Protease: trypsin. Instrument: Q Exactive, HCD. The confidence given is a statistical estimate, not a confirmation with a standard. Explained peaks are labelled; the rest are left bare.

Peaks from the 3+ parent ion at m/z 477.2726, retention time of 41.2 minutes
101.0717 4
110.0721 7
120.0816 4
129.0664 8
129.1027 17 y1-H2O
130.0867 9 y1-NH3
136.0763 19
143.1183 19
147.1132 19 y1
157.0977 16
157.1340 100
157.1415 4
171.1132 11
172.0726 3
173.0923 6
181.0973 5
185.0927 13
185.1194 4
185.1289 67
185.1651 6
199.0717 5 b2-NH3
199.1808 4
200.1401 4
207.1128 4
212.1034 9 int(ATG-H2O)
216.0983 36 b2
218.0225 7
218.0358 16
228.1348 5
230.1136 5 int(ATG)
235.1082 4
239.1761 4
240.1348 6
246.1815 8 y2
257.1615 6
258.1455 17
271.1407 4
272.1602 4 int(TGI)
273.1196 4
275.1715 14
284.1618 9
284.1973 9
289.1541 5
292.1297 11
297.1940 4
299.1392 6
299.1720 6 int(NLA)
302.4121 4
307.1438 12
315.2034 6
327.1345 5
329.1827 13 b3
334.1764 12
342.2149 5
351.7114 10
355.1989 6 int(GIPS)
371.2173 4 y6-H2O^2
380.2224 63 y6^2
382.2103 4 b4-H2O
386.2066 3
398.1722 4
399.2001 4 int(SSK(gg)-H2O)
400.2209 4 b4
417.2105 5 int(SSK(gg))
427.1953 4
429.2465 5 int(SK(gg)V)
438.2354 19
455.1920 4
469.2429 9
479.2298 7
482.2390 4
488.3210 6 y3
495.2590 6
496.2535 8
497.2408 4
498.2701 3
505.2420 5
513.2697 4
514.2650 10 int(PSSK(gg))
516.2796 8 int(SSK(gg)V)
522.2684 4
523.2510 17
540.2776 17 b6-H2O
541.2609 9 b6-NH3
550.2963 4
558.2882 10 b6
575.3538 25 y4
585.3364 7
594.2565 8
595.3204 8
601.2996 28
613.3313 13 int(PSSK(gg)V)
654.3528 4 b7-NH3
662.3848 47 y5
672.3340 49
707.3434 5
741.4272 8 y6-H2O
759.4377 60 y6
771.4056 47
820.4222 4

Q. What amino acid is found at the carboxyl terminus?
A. Residue: lysine (K).

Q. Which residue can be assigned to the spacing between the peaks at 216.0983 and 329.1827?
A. The spacing comes out at 113.0844. That corresponds to leucine or isoleucine (L/I), residue mass 113.0841.

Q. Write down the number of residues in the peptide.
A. 13 amino acid residues.

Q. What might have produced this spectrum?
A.
  TNLATGIPSSK(gg)VK - near certain

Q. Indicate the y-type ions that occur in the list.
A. y1, y2, y3, y4, y5 and y6.

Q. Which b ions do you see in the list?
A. b2, b3, b4 and b6.

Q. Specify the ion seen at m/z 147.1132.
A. mz=147.1132; ion=y1; description=the last residue (K), charge 1+

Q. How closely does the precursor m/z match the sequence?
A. The calculated value is m/z 477.2718, and the resulting error is +1.6 ppm.